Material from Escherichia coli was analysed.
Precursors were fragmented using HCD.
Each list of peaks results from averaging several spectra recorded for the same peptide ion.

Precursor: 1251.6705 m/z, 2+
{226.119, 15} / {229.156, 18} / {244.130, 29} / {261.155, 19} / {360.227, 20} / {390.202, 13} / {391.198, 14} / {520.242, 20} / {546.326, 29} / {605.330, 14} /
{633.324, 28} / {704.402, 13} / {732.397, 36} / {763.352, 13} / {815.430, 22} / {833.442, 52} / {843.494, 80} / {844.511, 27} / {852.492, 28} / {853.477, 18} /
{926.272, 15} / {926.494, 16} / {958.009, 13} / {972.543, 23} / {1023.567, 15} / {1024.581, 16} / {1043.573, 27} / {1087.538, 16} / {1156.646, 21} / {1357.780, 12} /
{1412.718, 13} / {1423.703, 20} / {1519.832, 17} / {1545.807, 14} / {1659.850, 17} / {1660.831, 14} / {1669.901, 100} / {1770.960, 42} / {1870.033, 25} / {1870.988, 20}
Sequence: DKFEIVTPSESILAEPTVSVVNK (99%)
Mods: none | Molecular formula: C112H184N26O38 | Monoisotopic mass: 2501.3265 Da | Matched intensity: 73% | Order taken from the database: D1-K2, P8-I12, P16-V18, S19-V20, N22-K23
Explained peaks: 1669.90: y16, 843.49: y8, 833.44: b7, 1770.96: y17, 732.40: b6, 244.13: b2, 546.33: y5, 633.32: b5, 844.51: y8 M+1, 1043.57: y10, 1870.03: y18, 972.54: y9, 815.43: b7-18, 1156.65: y11, 360.23: y3, 520.24: b4, 261.16: y2, 1659.85: b15, 226.12: b2-18, 1660.83: b15 M+1, 605.33: a5, 391.20: b3, 390.20: internal FEI, 704.40: a6